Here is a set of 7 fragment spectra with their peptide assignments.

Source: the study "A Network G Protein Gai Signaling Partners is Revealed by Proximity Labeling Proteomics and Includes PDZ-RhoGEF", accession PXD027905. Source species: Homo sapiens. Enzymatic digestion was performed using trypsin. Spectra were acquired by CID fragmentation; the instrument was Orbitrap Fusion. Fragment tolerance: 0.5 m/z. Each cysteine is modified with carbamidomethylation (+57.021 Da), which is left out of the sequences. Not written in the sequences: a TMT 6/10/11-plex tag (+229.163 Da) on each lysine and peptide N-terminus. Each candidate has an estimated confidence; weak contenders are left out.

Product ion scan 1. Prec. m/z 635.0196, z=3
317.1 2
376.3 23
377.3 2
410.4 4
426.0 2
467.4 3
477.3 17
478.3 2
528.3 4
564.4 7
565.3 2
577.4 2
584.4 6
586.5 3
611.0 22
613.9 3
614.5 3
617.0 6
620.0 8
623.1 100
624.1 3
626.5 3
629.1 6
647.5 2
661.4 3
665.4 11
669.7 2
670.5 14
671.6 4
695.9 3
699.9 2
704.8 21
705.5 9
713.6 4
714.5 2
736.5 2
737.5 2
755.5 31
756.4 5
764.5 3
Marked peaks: 376.3 y1 +K; 477.3 y2 +T; 564.4 y3 +S; 665.4 y4 +T; 620.0 b10^2; 670.5 b11^2 +T; 647.5 y4-H2O; 611.0 b10-H2O^2; 704.8 b12-H2O^2; 755.5 b13-H2O^2; 377.3 y1 iso1; 478.3 y2 iso1; 565.3 y3 iso1
Possible sequences:
#1 SPPPELTDTATSTK - near certain, 99%
Protein's organism: Homo sapiens | Residues whose order the peaks leave open: S1-A10

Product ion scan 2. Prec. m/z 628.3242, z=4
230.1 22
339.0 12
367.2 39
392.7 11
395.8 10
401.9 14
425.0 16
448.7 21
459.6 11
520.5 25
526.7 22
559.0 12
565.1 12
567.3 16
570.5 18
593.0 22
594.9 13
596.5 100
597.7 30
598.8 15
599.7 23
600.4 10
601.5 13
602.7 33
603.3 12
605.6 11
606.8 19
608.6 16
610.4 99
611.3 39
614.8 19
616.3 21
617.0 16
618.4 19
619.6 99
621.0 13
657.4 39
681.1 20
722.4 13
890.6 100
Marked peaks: 603.3 y5; 602.7 b7^2
Possible sequences:
#1 KPGSHTHSASEDNTTNNVR - very likely, 90%
Protein's organism: Homo sapiens | Residues whose order the peaks leave open: K1-H7, S8-T14, T15-R19

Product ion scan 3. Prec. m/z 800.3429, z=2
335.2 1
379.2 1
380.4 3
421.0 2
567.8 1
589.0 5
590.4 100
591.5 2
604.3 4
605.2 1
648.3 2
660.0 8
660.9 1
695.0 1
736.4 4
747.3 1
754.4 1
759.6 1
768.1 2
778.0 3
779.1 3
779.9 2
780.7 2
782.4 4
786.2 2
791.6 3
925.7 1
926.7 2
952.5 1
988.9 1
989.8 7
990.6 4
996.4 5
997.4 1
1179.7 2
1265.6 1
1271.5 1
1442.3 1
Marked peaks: 335.2 y2 +CR; 996.4 y8; 604.3 b3 +VCD; 952.5 b6 +CST; 1265.6 b9 +PSE; 736.4 a4; 791.6 precursor-H2O^2; 605.2 b3 iso1; 997.4 y8 iso1
Possible sequences:
#1 VCDCSTPSECR - very likely, 90%
Protein's organism: Homo sapiens | Residues whose order the peaks leave open: V1-D3, C4-T6, P7-E9, C10-R11

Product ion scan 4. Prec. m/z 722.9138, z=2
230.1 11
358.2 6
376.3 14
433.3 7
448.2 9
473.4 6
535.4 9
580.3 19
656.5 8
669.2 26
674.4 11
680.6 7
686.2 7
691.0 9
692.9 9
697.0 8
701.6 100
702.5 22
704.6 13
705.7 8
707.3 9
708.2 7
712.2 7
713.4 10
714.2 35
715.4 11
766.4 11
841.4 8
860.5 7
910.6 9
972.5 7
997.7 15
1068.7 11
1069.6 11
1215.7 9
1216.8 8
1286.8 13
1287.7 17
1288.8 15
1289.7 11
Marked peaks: 376.3 y1 +K; 433.3 y2 +G; 580.3 y3 +F; 910.6 y7; 997.7 y8 +S; 1068.7 y9 +A; 448.2 b2 +FA; 535.4 b3 +S; 358.2 y1-H2O; 766.4 b6 or y5; 714.2 precursor-H2O^2
Possible sequences:
#1 FASSGSVFGK - near certain, 99%
Protein's organism: Homo sapiens | Residues whose order the peaks leave open: S4-V7

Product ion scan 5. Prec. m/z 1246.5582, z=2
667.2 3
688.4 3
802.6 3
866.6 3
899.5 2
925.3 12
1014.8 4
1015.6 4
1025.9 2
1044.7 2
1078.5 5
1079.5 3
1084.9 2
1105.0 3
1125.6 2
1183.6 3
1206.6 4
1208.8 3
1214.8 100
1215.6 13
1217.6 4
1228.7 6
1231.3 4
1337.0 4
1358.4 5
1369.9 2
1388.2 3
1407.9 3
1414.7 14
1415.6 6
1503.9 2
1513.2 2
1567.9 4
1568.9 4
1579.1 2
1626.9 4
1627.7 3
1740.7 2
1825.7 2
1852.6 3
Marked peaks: 667.2 y5; 925.3 y7 +EE; 1414.7 y11; 1626.9 y13 +PD; 1740.7 y14 +N; 866.6 b5; 1078.5 b7 +PD; 1567.9 b11; 1825.7 b13 +EE; 1079.5 b7 iso1; 1415.6 y11 iso1; 1568.9 b11 iso1; 1627.7 y13 iso1
Possible sequences:
#1 VM[Oxidation]FENPDFQVDEESEEFR - very likely, 90%
Protein's organism: Homo sapiens | Residues whose order the peaks leave open: V1-E4, P6-D7, F8-D11, S14-R18

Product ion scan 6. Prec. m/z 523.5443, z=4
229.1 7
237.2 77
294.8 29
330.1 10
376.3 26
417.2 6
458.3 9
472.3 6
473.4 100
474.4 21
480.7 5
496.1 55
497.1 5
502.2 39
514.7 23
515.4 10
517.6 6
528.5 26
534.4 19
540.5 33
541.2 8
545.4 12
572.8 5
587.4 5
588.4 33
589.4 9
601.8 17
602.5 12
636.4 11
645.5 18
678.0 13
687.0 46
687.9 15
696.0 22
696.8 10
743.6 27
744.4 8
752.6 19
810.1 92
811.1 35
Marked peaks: 376.3 y1 +K; 473.4 y2 +P; 237.2 y2^2; 588.4 y3 +D; 294.8 y3^2; 502.2 y7^2; 601.8 b8^2; 645.5 b9^2 +S; 696.0 b10^2 +T; 752.6 b11^2 +L; 810.1 b12^2 +D; 636.4 b9-H2O^2; 687.0 b10-H2O^2; 743.6 b11-H2O^2; 545.4 b3 or b7^2; 474.4 y2 iso1; 589.4 y3 iso1
Possible sequences:
#1 TTIHEMFLSTLDPK - near certain, 99%
Protein's organism: Homo sapiens | Residues whose order the peaks leave open: T1-F7

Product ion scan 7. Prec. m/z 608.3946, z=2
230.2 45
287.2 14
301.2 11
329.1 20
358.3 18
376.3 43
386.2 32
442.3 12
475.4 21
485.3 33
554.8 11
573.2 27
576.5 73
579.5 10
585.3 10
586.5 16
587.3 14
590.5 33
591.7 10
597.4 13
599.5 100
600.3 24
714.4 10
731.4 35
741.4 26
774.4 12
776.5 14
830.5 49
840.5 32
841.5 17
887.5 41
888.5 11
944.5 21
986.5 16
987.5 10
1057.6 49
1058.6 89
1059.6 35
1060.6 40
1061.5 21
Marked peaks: 376.3 y1 +K; 475.4 y2 +V; 731.4 y4 +QQ; 830.5 y5 +V; 287.2 b1 +G; 386.2 b2 +V; 485.3 b3 +V; 741.4 b5 +QQ; 840.5 b6 +V; 714.4 y4-NH3; 358.3 a2 or y1-H2O; 585.3 y3-H2O or a4; 599.5 precursor-H2O^2; 841.5 b6 iso1
Possible sequences:
#1 GVVQQVK - near certain, 98%
Protein's organism: Homo sapiens | Residues whose order the peaks leave open: none